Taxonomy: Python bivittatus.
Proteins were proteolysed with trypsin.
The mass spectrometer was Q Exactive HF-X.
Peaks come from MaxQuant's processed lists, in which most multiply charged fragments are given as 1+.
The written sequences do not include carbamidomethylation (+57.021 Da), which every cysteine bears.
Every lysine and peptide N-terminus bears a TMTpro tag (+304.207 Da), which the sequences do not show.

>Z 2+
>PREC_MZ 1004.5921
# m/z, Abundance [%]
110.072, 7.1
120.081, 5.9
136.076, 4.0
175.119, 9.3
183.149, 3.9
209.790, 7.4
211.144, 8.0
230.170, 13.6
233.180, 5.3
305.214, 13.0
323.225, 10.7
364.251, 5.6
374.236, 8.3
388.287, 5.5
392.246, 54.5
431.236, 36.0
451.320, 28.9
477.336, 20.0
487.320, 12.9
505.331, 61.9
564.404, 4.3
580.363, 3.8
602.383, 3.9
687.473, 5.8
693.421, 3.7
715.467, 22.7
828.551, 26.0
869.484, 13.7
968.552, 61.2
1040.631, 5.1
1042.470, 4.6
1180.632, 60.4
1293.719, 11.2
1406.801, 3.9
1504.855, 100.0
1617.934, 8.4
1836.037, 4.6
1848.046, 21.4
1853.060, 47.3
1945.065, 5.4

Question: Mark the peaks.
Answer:
  175.12 y1
  183.15 int(IP-CO)
  211.14 int(IP)
  305.21 whole tag
  364.25 a1
  392.25 b1
  431.24 y4
  477.34 a2
  487.32 b2-H2O
  505.33 b2
  602.38 b3
  687.47 a4
  715.47 b4
  828.55 b5
  869.48 y8
  968.55 y9
  1040.63 b7
  1180.63 y11
  1293.72 y12
  1406.80 y13

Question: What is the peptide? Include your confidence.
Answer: SIPIIPDVPIIDAQGR (confident)

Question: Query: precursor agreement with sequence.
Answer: m/z calculated: 1004.5917. Resulting error: +0.4 ppm.

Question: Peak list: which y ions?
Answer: y1, y4, y8, y9, y11, y12 and y13.

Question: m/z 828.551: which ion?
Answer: m/z 828.551 represents b5, namely the first 5 residues (SIPII), charge 1+.

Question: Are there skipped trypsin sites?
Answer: Zero missed sites.